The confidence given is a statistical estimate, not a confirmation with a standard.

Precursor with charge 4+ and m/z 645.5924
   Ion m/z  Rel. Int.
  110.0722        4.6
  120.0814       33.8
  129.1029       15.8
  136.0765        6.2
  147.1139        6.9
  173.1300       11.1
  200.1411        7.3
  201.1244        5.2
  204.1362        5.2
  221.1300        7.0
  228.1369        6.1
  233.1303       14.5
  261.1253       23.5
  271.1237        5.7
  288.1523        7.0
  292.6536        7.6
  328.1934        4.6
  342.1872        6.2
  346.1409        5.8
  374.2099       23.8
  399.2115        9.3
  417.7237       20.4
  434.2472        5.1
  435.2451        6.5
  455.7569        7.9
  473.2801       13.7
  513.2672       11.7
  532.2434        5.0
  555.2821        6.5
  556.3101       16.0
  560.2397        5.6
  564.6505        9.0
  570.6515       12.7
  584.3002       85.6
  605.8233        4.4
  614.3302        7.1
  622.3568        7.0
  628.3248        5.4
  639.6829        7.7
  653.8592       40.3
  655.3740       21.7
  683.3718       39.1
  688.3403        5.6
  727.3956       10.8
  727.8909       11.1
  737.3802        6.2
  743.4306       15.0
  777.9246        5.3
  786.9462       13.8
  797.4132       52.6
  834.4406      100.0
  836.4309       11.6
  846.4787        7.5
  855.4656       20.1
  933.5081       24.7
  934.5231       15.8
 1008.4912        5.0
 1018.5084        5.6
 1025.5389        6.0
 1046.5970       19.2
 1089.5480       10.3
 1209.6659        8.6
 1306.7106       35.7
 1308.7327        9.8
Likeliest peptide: MRPAGAVNLDTFPYLVPDEAFKK, probability 99%
Chemical formula: C119H183N29O33S
Calculated mass: 2578.3254 Da
Precursor mass error: +5.9 ppm
Explained intensity: 77%
Protein: [FeFe] hydrogenase H-cluster radical SAM maturase HydG (C3Y92_05405, A0A4P6HZ97)
Location: 279-301
Neutral mass: 2578.340 Da
Residues the ladder does not order: M1-R2, P3-G5, E19-K22
Ions assigned: 120.0814 = F immonium, 129.1029 = y1-18, 136.0765 = Y immonium, 147.1139 = y1, 200.1411 = internal-NL-28, 228.1369 = internal-NL, 233.1303 = internal-PY-28, 261.1253 = internal-PY, 271.1237 = b2-17, 288.1523 = b2, 292.6536 = b6^2, 342.1872 = b7^2, 374.2099 = internal-PYL, 399.2115 = b8^2, 417.7237 = y7^2, 455.7569 = b9^2, 473.2801 = internal-PYLV, 513.2672 = b5, 555.2821 = b11-17^2, 556.3101 = a6, 560.2397 = internal-PDEAF, 584.3002 = b6, 622.3568 = y5, 628.3248 = b12-18^2, 653.8592 = y11^2, 655.3740 = a7, 683.3718 = b7, 727.3956 = y12^2, 727.8909 = y12^2 iso1, 737.3802 = y6, 777.9246 = y13^2, 797.4132 = b8, 834.4406 = y7, 933.5081 = y8, 1008.4912 = b10-17, 1025.5389 = b10, 1046.5970 = y9, 1209.6659 = y10, 1306.7106 = y11

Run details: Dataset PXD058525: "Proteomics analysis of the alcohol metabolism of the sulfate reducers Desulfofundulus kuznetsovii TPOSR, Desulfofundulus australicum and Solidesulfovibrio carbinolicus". The sample: material: cells; genotype: wild type; treatment: electron donor: ethanol; dose: 20 mM; medium: sulfate basal medium with cobalt and vitamin B12; time: mid-exponential phase. The digestion used trypsin. The measurements used Orbitrap Exploris 480 as the mass spectrometer and HCD for fragmentation.